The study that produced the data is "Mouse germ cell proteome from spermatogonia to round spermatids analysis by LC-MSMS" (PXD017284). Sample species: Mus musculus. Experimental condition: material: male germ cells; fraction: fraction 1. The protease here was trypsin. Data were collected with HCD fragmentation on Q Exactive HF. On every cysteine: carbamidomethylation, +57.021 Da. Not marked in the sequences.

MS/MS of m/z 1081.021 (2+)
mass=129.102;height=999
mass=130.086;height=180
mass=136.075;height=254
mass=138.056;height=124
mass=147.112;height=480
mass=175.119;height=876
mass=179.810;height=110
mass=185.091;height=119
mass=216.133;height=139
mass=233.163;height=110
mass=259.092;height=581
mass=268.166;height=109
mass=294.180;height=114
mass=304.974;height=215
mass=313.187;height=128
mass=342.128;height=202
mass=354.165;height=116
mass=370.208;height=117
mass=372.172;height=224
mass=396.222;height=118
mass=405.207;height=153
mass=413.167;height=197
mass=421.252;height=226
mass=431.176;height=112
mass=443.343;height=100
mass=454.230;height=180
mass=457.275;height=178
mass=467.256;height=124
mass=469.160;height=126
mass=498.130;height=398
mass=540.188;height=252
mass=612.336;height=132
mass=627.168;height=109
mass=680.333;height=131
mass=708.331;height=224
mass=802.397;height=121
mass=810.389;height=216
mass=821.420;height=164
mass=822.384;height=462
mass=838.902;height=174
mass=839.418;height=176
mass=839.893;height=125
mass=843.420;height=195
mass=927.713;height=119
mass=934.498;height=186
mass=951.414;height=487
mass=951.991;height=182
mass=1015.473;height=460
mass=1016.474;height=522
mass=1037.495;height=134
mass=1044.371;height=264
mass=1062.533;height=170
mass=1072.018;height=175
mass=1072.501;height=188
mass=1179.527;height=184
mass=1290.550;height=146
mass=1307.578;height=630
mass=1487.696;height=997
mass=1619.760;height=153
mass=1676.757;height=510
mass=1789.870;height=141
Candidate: EELLGPSKQEVEGASTEAMR
Estimated probability: 90%
Molecular formula: C89H149N25O35S
Intensity explained: 36%
Bonds covered: 9 of 19
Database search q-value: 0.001
Protein match: Integrator complex subunit 1 (Ints1, Q6P4S8)
Neutral mass: 2160.027 Da
Peaks accounted for:
mass=129.102;height=999 (unknown)
mass=130.086;height=180 (unknown)
mass=136.075;height=254 (unknown)
mass=138.056;height=124 (unknown)
mass=147.112;height=480 (unknown)
mass=175.119;height=876 (y1+)
mass=179.810;height=110 (unknown)
mass=185.091;height=119 (unknown)
mass=216.133;height=139 (unknown)
mass=233.163;height=110 (unknown)
mass=259.092;height=581 (b2+)
mass=268.166;height=109 (internal LGP)
mass=294.180;height=114 (unknown)
mass=304.974;height=215 (unknown)
mass=313.187;height=128 (internal PSK)
mass=342.128;height=202 (unknown)
mass=354.165;height=116 (b3-H2O+)
mass=370.208;height=117 (internal GPSK)
mass=372.172;height=224 (b3+)
mass=396.222;height=118 (unknown)
mass=405.207;height=153 (unknown)
mass=413.167;height=197 (unknown)
mass=421.252;height=226 (unknown)
mass=431.176;height=112 (unknown)
mass=443.343;height=100 (unknown)
mass=454.230;height=180 (unknown)
mass=457.275;height=178 (unknown)
mass=467.256;height=124 (b4-H2O+)
mass=469.160;height=126 (unknown)
mass=498.130;height=398 (unknown)
mass=540.188;height=252 (unknown)
mass=612.336;height=132 (unknown)
mass=627.168;height=109 (unknown)
mass=680.333;height=131 (unknown)
mass=708.331;height=224 (unknown)
mass=802.397;height=121 (unknown)
mass=810.389;height=216 (y15++)
mass=821.420;height=164 (unknown)
mass=822.384;height=462 (y8+)
mass=838.902;height=174 (y16++)
mass=839.418;height=176 (unknown)
mass=839.893;height=125 (unknown)
mass=843.420;height=195 (unknown)
mass=927.713;height=119 (unknown)
mass=934.498;height=186 (unknown)
mass=951.414;height=487 (y9+)
mass=951.991;height=182 (y18++)
mass=1015.473;height=460 (unknown)
mass=1016.474;height=522 (unknown)
mass=1037.495;height=134 (unknown)
mass=1044.371;height=264 (unknown)
mass=1062.533;height=170 (unknown)
mass=1072.018;height=175 (parent-H2O++)
mass=1072.501;height=188 (parent-NH3++)
mass=1179.527;height=184 (y11+)
mass=1290.550;height=146 (y12-NH3+)
mass=1307.578;height=630 (y12+)
mass=1487.696;height=997 (unknown)
mass=1619.760;height=153 (y15+)
mass=1676.757;height=510 (unknown)
mass=1789.870;height=141 (y17+)